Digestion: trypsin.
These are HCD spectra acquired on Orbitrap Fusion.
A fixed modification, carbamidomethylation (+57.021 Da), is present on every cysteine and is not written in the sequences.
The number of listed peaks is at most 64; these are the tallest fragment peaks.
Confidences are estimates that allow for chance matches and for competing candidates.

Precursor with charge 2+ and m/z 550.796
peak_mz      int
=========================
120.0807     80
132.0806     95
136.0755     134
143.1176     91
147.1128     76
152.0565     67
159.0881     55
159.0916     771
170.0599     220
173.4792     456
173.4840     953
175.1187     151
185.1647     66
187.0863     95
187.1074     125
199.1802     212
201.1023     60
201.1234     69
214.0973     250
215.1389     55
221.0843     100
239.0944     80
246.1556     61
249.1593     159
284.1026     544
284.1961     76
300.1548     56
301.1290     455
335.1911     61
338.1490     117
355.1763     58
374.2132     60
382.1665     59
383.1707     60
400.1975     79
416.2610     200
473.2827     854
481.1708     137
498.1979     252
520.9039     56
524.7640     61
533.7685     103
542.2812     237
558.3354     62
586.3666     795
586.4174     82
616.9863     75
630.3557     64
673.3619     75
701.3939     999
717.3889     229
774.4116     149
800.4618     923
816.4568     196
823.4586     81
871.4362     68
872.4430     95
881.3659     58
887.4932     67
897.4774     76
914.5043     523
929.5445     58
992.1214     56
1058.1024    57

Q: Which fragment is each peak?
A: Imm-W 159.09; y1 175.12; y2 246.16; b2-NH3 284.10; b2 301.13; b3-NH3 383.17; b3 400.20; y4 416.26; y5 473.28; b4-NH3 498.20; precursor-NH3++ 542.28; y6 586.37; y7 701.39; y8 800.46; y9-NH3 897.48; y9 914.50

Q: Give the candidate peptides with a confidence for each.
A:
1. WNVDLGGLAR (confident, 99%)

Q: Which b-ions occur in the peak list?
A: b2 and b3.

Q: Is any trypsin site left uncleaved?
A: It has none.

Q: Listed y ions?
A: y1, y2, y4, y5, y6, y7, y8 and y9.